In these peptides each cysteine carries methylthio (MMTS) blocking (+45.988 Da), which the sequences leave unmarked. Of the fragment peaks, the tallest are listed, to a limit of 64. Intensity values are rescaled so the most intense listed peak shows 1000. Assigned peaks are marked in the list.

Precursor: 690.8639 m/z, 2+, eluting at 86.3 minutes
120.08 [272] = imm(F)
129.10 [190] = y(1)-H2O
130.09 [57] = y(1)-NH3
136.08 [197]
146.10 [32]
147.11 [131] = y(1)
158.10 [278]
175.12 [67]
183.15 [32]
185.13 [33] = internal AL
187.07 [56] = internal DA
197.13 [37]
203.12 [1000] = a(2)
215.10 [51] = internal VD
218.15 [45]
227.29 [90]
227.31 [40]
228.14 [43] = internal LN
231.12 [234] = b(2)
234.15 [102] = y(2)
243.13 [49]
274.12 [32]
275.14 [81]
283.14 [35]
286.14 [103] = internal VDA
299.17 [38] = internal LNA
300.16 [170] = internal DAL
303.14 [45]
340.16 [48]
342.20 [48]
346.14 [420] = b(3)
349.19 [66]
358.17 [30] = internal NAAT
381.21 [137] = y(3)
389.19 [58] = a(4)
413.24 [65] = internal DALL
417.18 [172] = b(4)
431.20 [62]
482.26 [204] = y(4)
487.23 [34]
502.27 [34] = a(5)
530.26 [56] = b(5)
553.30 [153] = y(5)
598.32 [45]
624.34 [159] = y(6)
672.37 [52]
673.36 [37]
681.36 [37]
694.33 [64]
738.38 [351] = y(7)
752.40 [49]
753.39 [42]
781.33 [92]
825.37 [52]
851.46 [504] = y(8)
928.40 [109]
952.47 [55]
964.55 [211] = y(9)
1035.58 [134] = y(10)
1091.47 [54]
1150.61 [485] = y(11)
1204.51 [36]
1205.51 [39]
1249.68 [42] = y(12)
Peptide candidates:
#1 MVDALLNAATFSK: very high
Elemental formula: C61H101N15O19S
Matched intensity: 73%
Bond coverage: 12 of 12

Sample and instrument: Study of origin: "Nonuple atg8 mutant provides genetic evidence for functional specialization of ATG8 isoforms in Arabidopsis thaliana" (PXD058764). The sample originates from Arabidopsis thaliana. Sample conditions: strain: Col-0; material: seedlings, 7-day-old; extract: streptavidin pull-down of biotinylated proteins, on-bead trypsin digest. Digestion: trypsin. Spectra were recorded on Orbitrap Exploris 480 using HCD fragmentation.